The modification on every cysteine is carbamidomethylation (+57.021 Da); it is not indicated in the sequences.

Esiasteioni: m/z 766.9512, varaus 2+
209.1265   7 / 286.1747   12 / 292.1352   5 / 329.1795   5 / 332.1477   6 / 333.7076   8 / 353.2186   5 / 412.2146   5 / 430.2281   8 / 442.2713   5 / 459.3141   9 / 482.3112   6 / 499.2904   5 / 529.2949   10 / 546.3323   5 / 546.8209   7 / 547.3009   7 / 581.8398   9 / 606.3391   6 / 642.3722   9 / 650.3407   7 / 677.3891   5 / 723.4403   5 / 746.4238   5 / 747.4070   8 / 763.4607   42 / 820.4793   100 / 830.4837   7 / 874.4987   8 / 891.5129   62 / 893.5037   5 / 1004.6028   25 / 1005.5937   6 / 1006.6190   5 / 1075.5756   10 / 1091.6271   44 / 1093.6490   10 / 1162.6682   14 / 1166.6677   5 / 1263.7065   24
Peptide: VGLTASLAGPHAILGR
Reliability: very high
Formula: C68H117N21O19; Calculated monoisotopic mass: 1531.8835 Da; Precursor mass error: +2.9 ppm; Explained intensity: 72%; Bonds covered: 8 of 15; Source protein: Extracellular superoxide dismutase [Cu-Zn] (Sod3, O09164); Taxon: Mus musculus; Residues the ladder does not order: V1-L3, P10-A12, I13-R16
Peak assignments: y7 at 763.4607, y8 at 820.4793, y9 at 891.5129, y10 at 1004.6028, y11 at 1091.6271, y12 at 1162.6682, y12^2 at 581.8398, y13 at 1263.7065, b5 at 442.2713, b6 at 529.2949, b7 at 642.3722, b12 at 1075.5756, y7-NH3 at 746.4238, y9-NH3 at 874.4987, b4-H2O at 353.2186, int LTA at 286.1747, int SLAG at 329.1795

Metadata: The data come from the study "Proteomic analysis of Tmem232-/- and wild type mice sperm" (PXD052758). Sample species: Mus musculus. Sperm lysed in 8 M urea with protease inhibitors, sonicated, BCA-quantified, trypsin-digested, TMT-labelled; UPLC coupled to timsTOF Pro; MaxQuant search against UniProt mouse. Sample details: material: sperm from caudal epididymis; time: 8 weeks old; multiplexed genotypes: Tmem232 knockout and wild type. Protein cleavage by trypsin. Instrument = timsTOF Pro. Peaks come from MaxQuant's processed lists, in which most multiply charged fragments are given as 1+.